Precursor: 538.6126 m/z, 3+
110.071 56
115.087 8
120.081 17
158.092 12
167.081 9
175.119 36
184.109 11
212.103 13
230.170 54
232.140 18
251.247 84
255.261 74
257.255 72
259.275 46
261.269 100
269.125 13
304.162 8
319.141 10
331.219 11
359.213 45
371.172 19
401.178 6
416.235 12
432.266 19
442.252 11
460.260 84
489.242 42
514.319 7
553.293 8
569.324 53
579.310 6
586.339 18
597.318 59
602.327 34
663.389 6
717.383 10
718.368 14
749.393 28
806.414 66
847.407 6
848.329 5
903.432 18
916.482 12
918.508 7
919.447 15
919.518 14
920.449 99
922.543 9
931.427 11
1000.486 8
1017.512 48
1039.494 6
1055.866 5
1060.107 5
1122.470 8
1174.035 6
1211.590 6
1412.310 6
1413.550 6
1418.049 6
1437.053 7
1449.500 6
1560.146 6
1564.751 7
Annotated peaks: y1 175.119, y2 304.162, y4 489.242, y5 602.327, y6 749.393, y7 806.414, y9 1017.512, b1 359.213, b2 460.260, b3 597.318, y1-NH3 158.092, y3-NH3 401.178, y8-NH3 903.432, y9-NH3 1000.486, b2-H2O 442.252, b3-H2O 579.310, a1 331.219, a2 432.266, a3 569.324, int. PN-CO 184.109, int. PN 212.103, int. PNG 269.125, int. NGF 319.141, imm H 110.071, imm F 120.081, tag ion 230.170
Assignment: [TMT6plex]-ETHPNGFLANER
Estimated probability: 99%
Lower-ranked matches: nothing close
Elemental formula: C67[13C]4H109N20[15N]O22 | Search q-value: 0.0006 | Protein: Radixin (MGAL_10B004859, A0A8B6D723) | Measured neutral mass: 1612.816 Da | Order taken from the database: P4-N5, A9-N10

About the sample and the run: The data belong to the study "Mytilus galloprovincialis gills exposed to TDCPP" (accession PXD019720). The sample was taken from Mytilus galloprovincialis. The sample: run type: fraction series; material: gills; mixed conditions: control, solvent control (acetone) and TDCPP 10 µg/L at 7 and 28 days; extract: high pH reversed-phase peptide fraction; fraction: fraction 3. Proteolysis: trypsin. The peptides were measured on LTQ Orbitrap Elite.